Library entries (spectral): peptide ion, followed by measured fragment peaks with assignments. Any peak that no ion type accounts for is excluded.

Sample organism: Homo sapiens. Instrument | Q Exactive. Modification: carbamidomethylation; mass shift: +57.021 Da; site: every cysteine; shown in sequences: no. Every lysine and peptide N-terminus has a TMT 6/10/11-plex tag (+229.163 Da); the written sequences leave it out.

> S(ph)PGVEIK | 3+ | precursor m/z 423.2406
	102.055/211 <imm E>
	201.124/25 <internal VE-CO>
	229.118/19 <internal VE>
	230.170/321 <cleaved tag>
	376.276/999 <y1>
	396.244/20 <b2-H3PO4>
	397.169/309 <b1>
	453.266/130 <b3-H3PO4>
	489.360/304 <y2>
	494.221/26 <b2>
	523.249/47 <a3>
	551.243/323 <b3>
	552.335/26 <b4-H3PO4>
	600.393/97 <y3-H2O>
	618.402/117 <y3>
	622.317/96 <a4>
	650.311/74 <b4>
	779.354/29 <b5>
Estimated confidence: 99%

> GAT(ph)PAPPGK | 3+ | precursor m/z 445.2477
	155.082/48 <internal PG>
	167.118/31 <internal PP-CO>
	195.113/35 <internal PP>
	230.170/567 <cleaved tag>
	259.197/13 <a1>
	265.679/264 <y3^2>
	287.192/123 <b1>
	314.205/144 <y4^2>
	330.234/108 <a2>
	358.229/149 <b2>
	376.276/387 <y1>
	415.286/25 <y2-H2O>
	433.298/511 <y2>
	441.266/999 <b3-H3PO4>
	530.351/712 <y3>
	538.320/179 <b4-H3PO4>
	539.243/93 <b3>
	609.355/96 <b5-H3PO4>
	627.408/153 <y4>
	636.294/11 <b4>
	679.341/51 <a5>
	707.333/41 <b5>
Estimated confidence: 99%

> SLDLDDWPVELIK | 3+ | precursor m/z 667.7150
	102.055/75 <imm E>
	159.092/861 <imm W>
	169.134/522 <internal PV-CO>
	197.129/353 <internal PV>
	201.124/37 <internal LD-CO>
	215.139/53 <internal EL-CO>
	229.118/52 <internal LD>
	230.170/402 <cleaved tag>
	231.061/17 <internal DD>
	243.134/19 <internal EL>
	317.203/37 <b1>
	326.171/239 <internal PVE>
	359.249/21 <y1-NH3>
	376.276/999 <y1>
	430.287/40 <b2>
	439.256/36 <internal PVEL>
	489.360/501 <y2>
	545.314/148 <b3>
	602.444/216 <y3>
	658.399/50 <b4>
	713.478/36 <y4-H2O>
	731.486/177 <y4>
	773.426/70 <b5>
	830.557/46 <y5>
	870.442/18 <b6-H2O>
	888.452/296 <b6>
	927.607/47 <y6>
	1046.539/17 <a7>
	1074.531/75 <b7>
Estimated confidence: 99%

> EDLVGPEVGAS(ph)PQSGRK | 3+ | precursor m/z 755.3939
	101.072/61 <imm Q>
	102.055/88 <imm E>
	112.087/46 <imm R-NH3>
	230.171/999 <cleaved tag>
	284.124/99 <internal GPE>
	331.218/75 <a1>
	338.719/18 <y4^2>
	359.213/120 <b1>
	376.276/579 <y1>
	383.193/38 <internal VGPE>
	451.275/269 <y6^2>
	474.240/493 <b2>
	559.330/35 <a3>
	587.325/321 <b3>
	599.349/75 <y10-H3PO4^2>
	658.397/57 <a4>
	659.404/86 <y4-NH3>
	676.429/20 <y4>
	686.393/297 <b4>
	712.396/19 <y12-H3PO4^2>
	722.737/155 <p-H3PO4^3>
	740.908/104 <y13-H3PO4^2>
	743.416/182 <b5>
	790.444/20 <y14-H3PO4^2>
	790.939/34 <y14-H3PO4^2 iso1>
	901.544/34 <y6>
	969.514/91 <b7>
	1041.597/19 <y8-H3PO4>
	1068.579/43 <b8>
	1098.624/78 <y9-H3PO4>
	1125.596/37 <b9>
	1265.660/55 <b11-H3PO4>
	1480.809/18 <y13-H3PO4>
Estimated confidence: 99%

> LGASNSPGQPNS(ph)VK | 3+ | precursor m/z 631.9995
	101.071/139 <imm Q>
	216.098/39 <internal GAS>
	230.170/814 <cleaved tag>
	283.140/305 <internal PGQ>
	315.260/50 <a1>
	343.255/66 <b1>
	376.275/999 <y1>
	378.235/52 <y5-H3PO4^2>
	379.101/31 <internal PNS(ph)>
	380.191/52 <internal PGQP>
	400.275/79 <b2>
	427.222/52 <y5^2>
	443.319/53 <a3>
	471.313/248 <b3>
	475.344/185 <y2>
	544.365/221 <y3-H3PO4>
	558.346/119 <b4>
	644.392/29 <a5>
	658.408/129 <y4-H3PO4>
	672.388/191 <b5>
	731.429/119 <a6>
	741.409/51 <b6-H2O>
	755.461/190 <y5-H3PO4>
	759.421/208 <b6>
	1041.555/38 <b9>
Estimated confidence: 99%